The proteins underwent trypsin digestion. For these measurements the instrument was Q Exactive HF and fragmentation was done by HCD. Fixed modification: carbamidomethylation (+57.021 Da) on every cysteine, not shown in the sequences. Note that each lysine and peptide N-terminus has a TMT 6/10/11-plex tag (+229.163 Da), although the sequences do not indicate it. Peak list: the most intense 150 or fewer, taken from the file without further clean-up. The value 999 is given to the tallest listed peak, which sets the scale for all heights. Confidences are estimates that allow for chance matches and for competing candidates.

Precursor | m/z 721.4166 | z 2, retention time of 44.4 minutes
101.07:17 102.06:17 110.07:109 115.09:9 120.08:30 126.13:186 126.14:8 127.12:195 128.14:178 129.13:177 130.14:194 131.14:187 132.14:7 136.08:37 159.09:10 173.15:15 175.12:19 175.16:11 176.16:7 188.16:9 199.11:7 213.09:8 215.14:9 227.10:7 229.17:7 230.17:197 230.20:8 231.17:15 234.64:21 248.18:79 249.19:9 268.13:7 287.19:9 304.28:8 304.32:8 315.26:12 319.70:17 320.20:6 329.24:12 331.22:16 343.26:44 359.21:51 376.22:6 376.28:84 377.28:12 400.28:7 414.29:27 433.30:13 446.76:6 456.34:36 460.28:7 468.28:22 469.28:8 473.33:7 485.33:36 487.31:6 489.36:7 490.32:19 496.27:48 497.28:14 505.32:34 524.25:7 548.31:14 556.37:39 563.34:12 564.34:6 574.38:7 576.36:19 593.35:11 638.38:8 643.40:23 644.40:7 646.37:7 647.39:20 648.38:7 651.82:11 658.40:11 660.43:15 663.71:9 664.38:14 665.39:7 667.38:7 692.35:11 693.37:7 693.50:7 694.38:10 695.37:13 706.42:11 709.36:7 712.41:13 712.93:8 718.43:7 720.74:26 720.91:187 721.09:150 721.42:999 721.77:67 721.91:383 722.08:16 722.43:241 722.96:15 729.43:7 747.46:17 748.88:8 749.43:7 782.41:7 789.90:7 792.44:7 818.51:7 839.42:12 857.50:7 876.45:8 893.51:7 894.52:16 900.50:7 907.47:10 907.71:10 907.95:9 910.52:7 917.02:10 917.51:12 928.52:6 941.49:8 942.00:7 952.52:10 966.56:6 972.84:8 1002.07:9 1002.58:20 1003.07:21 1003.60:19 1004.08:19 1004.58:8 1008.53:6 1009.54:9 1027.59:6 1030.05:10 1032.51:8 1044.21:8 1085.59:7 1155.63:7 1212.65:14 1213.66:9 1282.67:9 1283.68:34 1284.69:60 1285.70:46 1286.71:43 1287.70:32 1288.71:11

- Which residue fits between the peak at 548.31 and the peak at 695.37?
  Subtraction gives 147.06, which matches the residue mass of phenylalanine (F) (147.07).

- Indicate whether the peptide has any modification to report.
  No reportable modification.

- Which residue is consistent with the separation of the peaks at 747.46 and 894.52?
  The peaks are 147.06 apart, matching phenylalanine (F) with residue mass 147.07.

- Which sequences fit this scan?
  GGGFFSGLGGK, 0.99

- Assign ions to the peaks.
  intact tag = 230.17 | reporter = 127.12 | reporter = 130.14 | reporter = 131.14 | reporter = 126.13 | reporter = 128.14 | reporter = 129.13 | y1 = 376.28 | immonium F = 120.08 | y5-NH3 = 643.40 | y3 = 490.32 | y6 = 747.46 | y7 = 894.52 | y5 = 660.43 | intact tag 13C = 231.17 | b4 = 548.31 | y2 = 433.30 | b5 = 695.37 | parent-H2O^2+ = 712.41 | b7 = 839.42 | y1 13C = 377.28 | b8 = 952.52 | b1 = 287.19 | b9 = 1009.54 | y10 = 1155.63 | y5-NH3 13C = 644.40 | b6 = 782.41 | reporter 13C = 132.14 | a5 = 667.38